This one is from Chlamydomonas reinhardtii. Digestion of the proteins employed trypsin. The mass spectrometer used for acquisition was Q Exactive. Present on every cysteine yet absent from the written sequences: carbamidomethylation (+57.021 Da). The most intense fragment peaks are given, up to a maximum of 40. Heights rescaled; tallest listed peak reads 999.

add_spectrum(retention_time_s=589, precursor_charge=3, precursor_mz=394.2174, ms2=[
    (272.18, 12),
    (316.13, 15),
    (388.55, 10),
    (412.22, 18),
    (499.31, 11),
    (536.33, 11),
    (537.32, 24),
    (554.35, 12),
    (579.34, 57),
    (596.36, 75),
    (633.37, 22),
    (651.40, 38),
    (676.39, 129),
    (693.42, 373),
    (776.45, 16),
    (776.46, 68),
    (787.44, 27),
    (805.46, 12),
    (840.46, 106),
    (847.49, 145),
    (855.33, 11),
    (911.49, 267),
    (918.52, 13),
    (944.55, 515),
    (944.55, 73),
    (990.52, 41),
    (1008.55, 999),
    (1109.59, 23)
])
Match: ATPAM(+15.99)PPARPR 0.99
Mods: oxidation on M5 | Elemental formula: C50H85N17O14S | Share of listed intensity explained: 90% | From protein: Uncharacterized protein (CHLRE_02g077200v5, A0A2K3E093) | Protein's organism: Chlamydomonas reinhardtii | Order not shown by the fragments: A8-R9, P10-R11
Ions assigned: y9 at 1008.55, y9-CH4SO at 944.55, y6 at 693.42, y8 at 911.49, y8-CH4SO at 847.49, y6-NH3 at 676.39, y7 at 840.46, y5 at 596.36, y7-CH4SO at 776.46, y5-NH3 at 579.34, y10 at 1109.59, y7-NH3²⁺ at 412.22, int PAM(+15.99) at 316.13, y2 at 272.18, y4 at 499.31